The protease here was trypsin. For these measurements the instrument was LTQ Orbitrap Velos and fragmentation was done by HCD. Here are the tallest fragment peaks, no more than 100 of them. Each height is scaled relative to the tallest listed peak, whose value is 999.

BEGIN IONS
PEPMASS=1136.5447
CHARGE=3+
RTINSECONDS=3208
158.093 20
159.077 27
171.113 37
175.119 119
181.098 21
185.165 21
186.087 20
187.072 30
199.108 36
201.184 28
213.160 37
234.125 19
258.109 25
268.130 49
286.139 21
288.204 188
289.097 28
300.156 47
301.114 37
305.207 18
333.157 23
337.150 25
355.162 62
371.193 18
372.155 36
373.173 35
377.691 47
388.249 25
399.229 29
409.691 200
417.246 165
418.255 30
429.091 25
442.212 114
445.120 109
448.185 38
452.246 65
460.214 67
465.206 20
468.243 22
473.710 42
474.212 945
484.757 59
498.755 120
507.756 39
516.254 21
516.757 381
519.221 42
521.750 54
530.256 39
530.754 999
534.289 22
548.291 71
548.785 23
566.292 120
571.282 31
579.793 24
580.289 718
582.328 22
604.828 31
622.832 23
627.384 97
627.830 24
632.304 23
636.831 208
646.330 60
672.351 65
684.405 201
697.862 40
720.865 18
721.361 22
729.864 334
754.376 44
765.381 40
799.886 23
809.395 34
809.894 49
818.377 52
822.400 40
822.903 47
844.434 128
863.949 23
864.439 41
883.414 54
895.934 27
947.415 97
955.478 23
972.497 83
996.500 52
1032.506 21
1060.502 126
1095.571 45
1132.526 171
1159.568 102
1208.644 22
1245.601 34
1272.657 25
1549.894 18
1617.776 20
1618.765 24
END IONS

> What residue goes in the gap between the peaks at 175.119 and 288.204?
Gap of 113.085 observed, consistent with residue mass 113.084 for leucine or isoleucine (L/I).

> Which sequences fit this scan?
{"[iTRAQ8plex]-M[Oxidation]GHGDEIVLADANFPTSSIC[Carbamidomethyl]QC[Carbamidomethyl]GPIEIR": 0.99}

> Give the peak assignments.
y_1-NH3+: 158.093
int. AD-CO: 159.077
int. PT-CO: 171.113
y_1+: 175.119
int. PT-H2O: 181.098
int. IV-CO: 185.165
int. AN: 186.087
int. AD: 187.072
int. PT: 199.108
int. IV: 213.160
int. ADA: 258.109
int. PTS-H2O: 268.130
int. PTS: 286.139
y_2+: 288.204
int. C[Carbamidomethyl]Q: 289.097
int. LAD: 300.156
int. DAN: 301.114
whole tag: 305.207
int. ANF: 333.157
int. LADA: 371.193
int. ADAN: 372.155
int. PTSS: 373.173
y_3-H2O+: 399.229
b_5++: 409.691
y_3+: 417.246
y_3+ M+1: 418.255
int. DANF: 448.185
b_1+: 452.246
int. NFPT: 460.214
b_6-H2O++: 465.206
b_6++: 474.212
b_7-H2O++: 521.750
b_7++: 530.754
b_8-H2O++: 571.282
b_8++: 580.289
b_3-CH4SO+: 582.328
y_5+: 627.384
b_9-H2O++: 627.830
b_9++: 636.831
b_3+: 646.330
b_10++: 672.351
y_6+: 684.405
b_11-H2O++: 720.865
b_11-H2O++ M+1: 721.361
b_11++: 729.864
b_5-CH4SO+: 754.376
b_12++: 765.381
y_14++: 809.395
y_14++ M+1: 809.894
b_5+: 818.377
b_13++: 822.400
b_13++ M+1: 822.903
y_7+: 844.434
b_6-CH4SO+: 883.414
b_14++: 895.934
b_6+: 947.415
y_8-NH3+: 955.478
y_8+: 972.497
b_7-CH4SO+: 996.500
a_7+: 1032.506
b_7+: 1060.502
b_8-CH4SO+: 1095.571
y_9+: 1132.526
b_8+: 1159.568
b_9-CH4SO+: 1208.644
y_10+: 1245.601
b_9+: 1272.657
y_14+: 1617.776
y_14+ M+1: 1618.765

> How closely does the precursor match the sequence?
Computed m/z 1136.5494, giving -4.1 ppm error.